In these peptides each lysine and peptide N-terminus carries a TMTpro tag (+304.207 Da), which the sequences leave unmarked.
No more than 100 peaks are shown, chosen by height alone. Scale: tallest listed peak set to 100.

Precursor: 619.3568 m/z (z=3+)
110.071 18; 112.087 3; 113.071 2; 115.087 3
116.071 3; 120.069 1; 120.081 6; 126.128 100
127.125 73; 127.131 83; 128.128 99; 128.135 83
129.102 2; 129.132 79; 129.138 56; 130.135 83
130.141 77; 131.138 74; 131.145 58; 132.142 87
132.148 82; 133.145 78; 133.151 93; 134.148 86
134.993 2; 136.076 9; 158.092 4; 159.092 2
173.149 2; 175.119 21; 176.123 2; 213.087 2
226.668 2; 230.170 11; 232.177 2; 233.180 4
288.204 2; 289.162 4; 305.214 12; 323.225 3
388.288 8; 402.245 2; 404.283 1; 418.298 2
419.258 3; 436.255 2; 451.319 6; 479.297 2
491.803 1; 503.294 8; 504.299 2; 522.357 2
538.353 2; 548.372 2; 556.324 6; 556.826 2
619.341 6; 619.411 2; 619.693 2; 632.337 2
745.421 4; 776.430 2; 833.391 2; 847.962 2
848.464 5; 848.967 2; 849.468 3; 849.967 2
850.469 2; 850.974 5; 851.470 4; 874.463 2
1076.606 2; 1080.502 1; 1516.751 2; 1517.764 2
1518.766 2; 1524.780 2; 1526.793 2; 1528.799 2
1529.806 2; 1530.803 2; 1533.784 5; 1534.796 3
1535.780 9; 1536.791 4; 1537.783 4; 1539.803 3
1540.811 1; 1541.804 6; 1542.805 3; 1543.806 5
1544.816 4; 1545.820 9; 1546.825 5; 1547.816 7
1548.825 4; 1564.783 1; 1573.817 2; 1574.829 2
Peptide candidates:
- NMKEIETNLR	almost certain, 99%
Modified residues: only the fixed ones
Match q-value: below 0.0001
From protein: Utrophin (UTRN, P46939)
Species: Homo sapiens
Observed mass: 1855.049 Da
Residues the ladder does not order: M2-K3
Annotation:
y1: 175.119
y2: 288.204
y3: 402.245
y4: 503.294
y5: 632.337
y6: 745.421
y7: 874.463
b1: 419.258
b3++: 491.803
b4++: 556.324
y1-NH3: 158.092
imm. R-NH3: 112.087
tag ion: 305.214
reporter: 126.128
reporter: 127.125
reporter: 127.131
reporter: 128.128
reporter: 128.135
reporter: 129.132
reporter: 129.138
reporter: 130.135
reporter: 130.141
reporter: 131.138
reporter: 131.145
reporter: 132.142
reporter: 132.148
reporter: 133.145
reporter: 133.151
reporter: 134.148
y1 iso1: 176.123
y4 iso1: 504.299
b4++ iso1: 556.826

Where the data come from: The origin of the sample is Homo sapiens. Conditions of this sample: strain: LNCaP; material: nuclear lysate. The peptides result from digestion with trypsin. Fragmentation by HCD; spectra measured on Orbitrap Exploris 480.